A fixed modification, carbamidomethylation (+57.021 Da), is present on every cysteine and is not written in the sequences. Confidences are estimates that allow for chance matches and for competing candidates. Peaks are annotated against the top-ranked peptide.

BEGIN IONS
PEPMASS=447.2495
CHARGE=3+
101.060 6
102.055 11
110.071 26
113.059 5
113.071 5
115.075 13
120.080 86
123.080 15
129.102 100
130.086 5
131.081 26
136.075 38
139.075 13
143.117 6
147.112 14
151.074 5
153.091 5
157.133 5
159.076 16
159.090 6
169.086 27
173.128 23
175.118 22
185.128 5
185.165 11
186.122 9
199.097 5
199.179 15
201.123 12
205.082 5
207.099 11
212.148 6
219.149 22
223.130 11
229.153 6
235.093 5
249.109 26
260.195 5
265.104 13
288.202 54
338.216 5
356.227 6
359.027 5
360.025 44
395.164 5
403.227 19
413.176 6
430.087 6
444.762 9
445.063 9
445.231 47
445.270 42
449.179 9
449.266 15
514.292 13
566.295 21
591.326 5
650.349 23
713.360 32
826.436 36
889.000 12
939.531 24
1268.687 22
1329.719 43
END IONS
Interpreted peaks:
| m/z | ion |
|---|---|
| 175.118 | y1 |
| 288.202 | y2 |
| 403.227 | y3 |
| 566.295 | y4 |
| 713.360 | y5 |
| 826.436 | y6 |
| 939.531 | y7 |
| 591.326 | y10++ |
| 1268.687 | y11 |
| 159.076 | b2 |
| 514.292 | b6 |
| 131.081 | a2 |
| 356.227 | internal GGKL |
| 120.080 | immonium F |
| 136.075 | immonium Y |
Proposed peptides:
  ASGGKLIFYDLR (99%)
Molecular formula: C62H98N16O17
Error: -2.2 ppm
Matched intensity: 36%
Observed mass: 1338.727 Da
Residues the ladder does not order: G3-K5

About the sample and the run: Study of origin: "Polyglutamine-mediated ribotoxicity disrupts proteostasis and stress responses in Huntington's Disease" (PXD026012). Organisms in this study: Homo sapiens and Mus musculus. Digested with trypsin. Where isotope peaks gave a fragment's charge, it was converted to its singly charged m/z.